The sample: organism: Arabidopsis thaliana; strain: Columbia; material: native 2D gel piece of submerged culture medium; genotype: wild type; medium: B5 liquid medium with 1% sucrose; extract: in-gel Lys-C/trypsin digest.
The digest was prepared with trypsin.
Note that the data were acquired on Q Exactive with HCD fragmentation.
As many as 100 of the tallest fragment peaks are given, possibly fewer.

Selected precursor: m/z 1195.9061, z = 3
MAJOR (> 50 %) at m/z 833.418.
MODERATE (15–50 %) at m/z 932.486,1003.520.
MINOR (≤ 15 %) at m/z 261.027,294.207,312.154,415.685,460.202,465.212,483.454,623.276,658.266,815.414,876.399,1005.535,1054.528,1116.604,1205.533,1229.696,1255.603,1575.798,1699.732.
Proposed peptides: {"YSTTITDLM[+15.9949]NVNAMGAPDVSSGDILAVPLSAC[+57.0215]ASK": "65%", "YSTTITDLMNVNAM[+15.9949]GAPDVSSGDILAVPLSAC[+57.0215]ASK": "25%"}
Peak identities under the best match:
312.154 internal PDV
465.212 y4
623.276 y6
815.414 y8-H2O
833.418 y8
932.486 y9
1003.520 y10
1116.604 y11
1229.696 y12
1255.603 b11
1575.798 y16